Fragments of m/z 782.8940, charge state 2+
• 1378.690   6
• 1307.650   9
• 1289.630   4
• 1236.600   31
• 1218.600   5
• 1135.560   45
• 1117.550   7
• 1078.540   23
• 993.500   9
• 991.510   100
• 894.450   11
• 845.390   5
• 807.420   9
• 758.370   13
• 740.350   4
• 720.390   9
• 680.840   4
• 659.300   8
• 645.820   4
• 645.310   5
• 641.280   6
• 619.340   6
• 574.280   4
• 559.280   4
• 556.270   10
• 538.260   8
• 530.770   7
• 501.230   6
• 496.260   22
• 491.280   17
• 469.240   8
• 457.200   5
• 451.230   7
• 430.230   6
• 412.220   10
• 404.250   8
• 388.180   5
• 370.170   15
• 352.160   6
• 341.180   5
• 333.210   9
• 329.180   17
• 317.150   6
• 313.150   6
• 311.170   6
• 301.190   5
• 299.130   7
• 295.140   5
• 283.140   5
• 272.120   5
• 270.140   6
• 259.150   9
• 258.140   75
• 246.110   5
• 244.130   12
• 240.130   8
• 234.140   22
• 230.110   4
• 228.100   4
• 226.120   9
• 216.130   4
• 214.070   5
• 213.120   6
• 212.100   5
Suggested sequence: SVAATGSPSSTQSAVSK (prob. 0.99)
Mods: none; Formula: C63H109N19O27; Monoisotopic mass: 1563.7740 Da; Mass error: -0.4 ppm; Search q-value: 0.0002; Protein match: NADH dehydrogenase [ubiquinone] iron-sulfur protein 7, mitochondrial (Ndufs7, A6K8N6); Location: 31-47; Termini: one end was not made by the enzyme
Peaks accounted for:
• 1378.690   6 [y15]
• 1307.650   9 [y14]
• 1289.630   4 [y14-18]
• 1236.600   31 [y13]
• 1218.600   5 [y13-18]
• 1135.560   45 [y12]
• 1117.550   7 [y12-18]
• 1078.540   23 [y11]
• 993.500   9 [none]
• 991.510   100 [y10]
• 894.450   11 [y9]
• 845.390   5 [b10]
• 807.420   9 [y8]
• 758.370   13 [b9]
• 740.350   4 [b9-18]
• 720.390   9 [y7]
• 680.840   4 [y15-18^2]
• 659.300   8 [none]
• 645.820   4 [y14-17^2]
• 645.310   5 [y14-18^2]
• 641.280   6 [none]
• 619.340   6 [y6]
• 574.280   4 [b7]
• 559.280   4 [y12-18^2]
• 556.270   10 [b7-18]
• 538.260   8 [none]
• 530.770   7 [y11-18^2]
• 501.230   6 [int. PSSTQ]
• 496.260   22 [y10^2]
• 491.280   17 [y5]
• 469.240   8 [b6-18]
• 457.200   5 [none]
• 451.230   7 [none]
• 430.230   6 [b5]
• 412.220   10 [b5-18]
• 404.250   8 [y4]
• 388.180   5 [int. TQSA]
• 370.170   15 [none]
• 352.160   6 [none]
• 341.180   5 [none]
• 333.210   9 [y3]
• 329.180   17 [b4]
• 317.150   6 [none]
• 313.150   6 [none]
• 311.170   6 [b4-18]
• 301.190   5 [none]
• 299.130   7 [none]
• 295.140   5 [none]
• 283.140   5 [none]
• 272.120   5 [none]
• 270.140   6 [none]
• 259.150   9 [none]
• 258.140   75 [b3]
• 246.110   5 [int. TGS]
• 244.130   12 [int. AAT]
• 240.130   8 [b3-18]
• 234.140   22 [none]
• 230.110   4 [none]
• 228.100   4 [int. TGS-18]
• 226.120   9 [int. AAT-18]
• 216.130   4 [y2-18]
• 214.070   5 [none]
• 213.120   6 [none]
• 212.100   5 [none]

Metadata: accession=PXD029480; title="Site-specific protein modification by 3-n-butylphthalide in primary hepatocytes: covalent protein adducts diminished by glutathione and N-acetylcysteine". Organism of origin: Rattus norvegicus. The proteins had been digested by trypsin. The mass spectrometer used for acquisition was Q Exactive HF-X.